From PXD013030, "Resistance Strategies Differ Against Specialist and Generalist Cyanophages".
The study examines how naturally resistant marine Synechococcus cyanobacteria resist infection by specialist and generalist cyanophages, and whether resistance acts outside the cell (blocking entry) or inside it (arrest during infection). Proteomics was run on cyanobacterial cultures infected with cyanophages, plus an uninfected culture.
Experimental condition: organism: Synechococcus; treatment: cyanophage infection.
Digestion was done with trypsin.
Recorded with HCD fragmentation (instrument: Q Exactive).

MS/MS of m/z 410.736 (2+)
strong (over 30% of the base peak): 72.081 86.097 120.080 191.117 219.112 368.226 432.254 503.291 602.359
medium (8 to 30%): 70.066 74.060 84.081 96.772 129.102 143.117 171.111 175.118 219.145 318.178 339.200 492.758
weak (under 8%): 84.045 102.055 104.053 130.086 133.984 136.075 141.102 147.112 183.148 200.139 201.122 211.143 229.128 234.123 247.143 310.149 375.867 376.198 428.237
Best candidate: AFVASVAR
Est. probability: 99%
Mods: none; Chemical formula: C37H61N11O10; Theoretical neutral mass: 819.4603 Da; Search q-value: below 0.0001; Order not shown by the fragments: A1-F2, S5-A7
Interpreted peaks:
191.12	a2
503.29	y5
602.36	y6
219.11	b2
120.08	Imm-F
72.08	Imm-V
432.25	y4
175.12	y1
143.12	VA-28 internal
171.11	VA internal
318.18	b3
229.13	y2-17
247.14	FV internal